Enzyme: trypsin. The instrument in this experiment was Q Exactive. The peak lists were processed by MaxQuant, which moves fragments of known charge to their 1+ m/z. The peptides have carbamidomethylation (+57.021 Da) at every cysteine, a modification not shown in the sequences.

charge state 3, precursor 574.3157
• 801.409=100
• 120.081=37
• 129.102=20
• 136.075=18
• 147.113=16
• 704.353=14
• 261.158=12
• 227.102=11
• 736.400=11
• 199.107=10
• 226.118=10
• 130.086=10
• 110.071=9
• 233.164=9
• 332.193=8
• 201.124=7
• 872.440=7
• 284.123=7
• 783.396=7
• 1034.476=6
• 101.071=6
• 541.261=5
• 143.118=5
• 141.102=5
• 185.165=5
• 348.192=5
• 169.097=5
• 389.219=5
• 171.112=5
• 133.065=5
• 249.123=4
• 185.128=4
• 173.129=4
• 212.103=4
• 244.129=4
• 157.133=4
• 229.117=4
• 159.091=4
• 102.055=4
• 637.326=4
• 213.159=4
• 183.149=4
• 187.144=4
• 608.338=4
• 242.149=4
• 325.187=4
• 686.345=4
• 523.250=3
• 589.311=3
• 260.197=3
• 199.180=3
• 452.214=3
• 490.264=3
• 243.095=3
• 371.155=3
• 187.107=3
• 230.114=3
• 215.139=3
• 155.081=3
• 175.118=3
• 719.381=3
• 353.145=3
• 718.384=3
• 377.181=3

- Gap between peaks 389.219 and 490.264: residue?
  The spacing comes out at 101.045. That corresponds to threonine (T), residue mass 101.048.

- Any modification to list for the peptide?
  No reportable modification.

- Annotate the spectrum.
  101.071 is immonium Q; 102.055 is immonium E; 120.081 is immonium F; 129.102 is y_1-H2O; 130.086 is y_1-NH3; 141.102 is internal AP-CO; 143.118 is internal VA-CO; 147.113 is y_1; 157.133 is internal LA-CO; 169.097 is internal AP; 171.112 is internal VA; 185.128 is internal LA; 185.165 is internal VL-CO; 187.107 is internal SV; 199.107 is internal PE-CO; 212.103 is internal QT-H2O; 213.159 is internal VL; 227.102 is internal PE; 230.114 is internal QT; 233.164 is a_2; 242.149 is internal LQ; 244.129 is y_2-NH3; 249.123 is internal TF; 261.158 is b_2; 284.123 is internal PEG; 332.193 is y_3; 348.192 is internal TFV; 371.155 is internal PEGS; 377.181 is internal QTF; 389.219 is b_3; 490.264 is b_4; 541.261 is internal PEGSVA; 637.326 is b_5; 686.345 is y_7-H2O; 704.353 is y_7; 718.384 is b_6-H2O; 719.381 is b_6-NH3; 736.400 is b_6; 783.396 is y_8-H2O; 801.409 is y_8; 872.440 is y_9

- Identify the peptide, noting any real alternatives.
    FLQTFVLAPEGSVANK (prob. 99%)

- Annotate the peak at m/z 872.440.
  Peak at m/z 872.440, assigned y_9: the last 9 residues (APEGSVANK), charge 1+.

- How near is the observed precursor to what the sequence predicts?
  The m/z should be 574.3138 in theory, so the error is +3.3 ppm.

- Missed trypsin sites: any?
  None present.